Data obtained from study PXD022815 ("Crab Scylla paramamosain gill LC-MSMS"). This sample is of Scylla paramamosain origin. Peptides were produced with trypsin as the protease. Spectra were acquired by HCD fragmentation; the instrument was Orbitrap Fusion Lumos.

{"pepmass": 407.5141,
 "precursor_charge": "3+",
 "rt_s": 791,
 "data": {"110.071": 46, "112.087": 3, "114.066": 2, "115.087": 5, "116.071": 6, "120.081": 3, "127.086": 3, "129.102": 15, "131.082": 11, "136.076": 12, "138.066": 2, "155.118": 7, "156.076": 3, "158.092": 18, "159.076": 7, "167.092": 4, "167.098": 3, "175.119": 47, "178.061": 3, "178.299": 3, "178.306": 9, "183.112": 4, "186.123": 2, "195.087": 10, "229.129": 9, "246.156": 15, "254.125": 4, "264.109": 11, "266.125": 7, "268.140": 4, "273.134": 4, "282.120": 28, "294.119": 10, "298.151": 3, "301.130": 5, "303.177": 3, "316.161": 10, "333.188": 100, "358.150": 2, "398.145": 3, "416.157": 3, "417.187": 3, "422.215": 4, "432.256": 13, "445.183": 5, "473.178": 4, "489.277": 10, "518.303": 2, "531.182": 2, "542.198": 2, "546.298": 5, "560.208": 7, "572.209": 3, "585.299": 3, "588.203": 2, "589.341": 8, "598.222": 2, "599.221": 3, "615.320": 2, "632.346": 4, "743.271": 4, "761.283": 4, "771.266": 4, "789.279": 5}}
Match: SGHYDDGGVSAR [0.99]
Mods: none
Elemental formula: C49H73N17O20
Error: -1.1 ppm
Explained intensity: 76%
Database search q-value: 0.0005
Specificity: one end was not made by the enzyme
Residues the ladder does not order: S1-H3
Interpreted peaks:
110.071 → H immonium
112.087 → R-NH3 immonium
131.082 → internal SA-CO
136.076 → Y immonium
158.092 → y1-NH3
159.076 → internal SA
167.092 → internal GH-CO
167.098 → y3 2+
175.119 → y1
195.087 → internal GH
229.129 → y2-NH3
246.156 → y2
254.125 → a3
264.109 → b3-H2O
273.134 → internal HY-CO
282.120 → b3
301.130 → internal HY
316.161 → y3-NH3
333.188 → y3
358.150 → internal GHY
416.157 → internal HYD
417.187 → a4
432.256 → y4
445.183 → b4
473.178 → internal GHYD
489.277 → y5
531.182 → internal HYDD
542.198 → b5-H2O
546.298 → y6
560.208 → b5
761.283 → a8
771.266 → b8-H2O
789.279 → b8